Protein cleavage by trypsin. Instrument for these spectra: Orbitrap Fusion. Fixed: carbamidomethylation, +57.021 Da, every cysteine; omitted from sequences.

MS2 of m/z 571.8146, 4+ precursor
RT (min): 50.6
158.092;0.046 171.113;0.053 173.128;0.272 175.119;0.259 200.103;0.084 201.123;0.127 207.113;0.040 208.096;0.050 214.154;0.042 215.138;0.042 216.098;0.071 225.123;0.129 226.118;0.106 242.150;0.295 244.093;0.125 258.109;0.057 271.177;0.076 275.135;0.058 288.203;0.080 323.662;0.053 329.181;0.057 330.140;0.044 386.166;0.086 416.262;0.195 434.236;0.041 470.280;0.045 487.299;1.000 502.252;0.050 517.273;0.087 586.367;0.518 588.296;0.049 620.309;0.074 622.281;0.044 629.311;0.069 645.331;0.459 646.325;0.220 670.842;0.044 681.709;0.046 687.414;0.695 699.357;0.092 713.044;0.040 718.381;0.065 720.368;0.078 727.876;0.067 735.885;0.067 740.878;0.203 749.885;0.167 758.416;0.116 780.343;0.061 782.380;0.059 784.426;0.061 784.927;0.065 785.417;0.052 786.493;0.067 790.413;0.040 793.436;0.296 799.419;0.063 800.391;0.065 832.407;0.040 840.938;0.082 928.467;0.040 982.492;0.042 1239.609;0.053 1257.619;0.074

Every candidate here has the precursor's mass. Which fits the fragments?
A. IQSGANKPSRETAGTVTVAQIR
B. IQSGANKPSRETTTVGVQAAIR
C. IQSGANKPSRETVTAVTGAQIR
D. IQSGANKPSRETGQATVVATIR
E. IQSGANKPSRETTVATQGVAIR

Choice A, IQSGANKPSRETAGTVTVAQIR.

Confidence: 0.99
Marked peaks: 175.119 [y1] | 288.203 [y2] | 416.262 [y3] | 487.299 [y4] | 586.367 [y5] | 687.414 [y6] | 793.436 [y15++] | 681.709 [y20+++] | 242.150 [b2] | 329.181 [b3] | 699.357 [b14++] | 749.885 [b15++] | 799.419 [b16++] | 158.092 [y1-NH3] | 271.177 [y2-NH3] | 784.426 [y15-H2O++] | 784.927 [y15-NH3++] | 225.123 [b2-NH3] | 740.878 [b15-H2O++] | 790.413 [b16-H2O++] | 840.938 [b17-H2O++] | 214.154 [a2] | 171.113 [int. VA] | 173.128 [int. TV-CO] | 200.103 [int. AQ] | 201.123 [int. TV] | 216.098 [int. QS] | 330.140 [int. SGAN]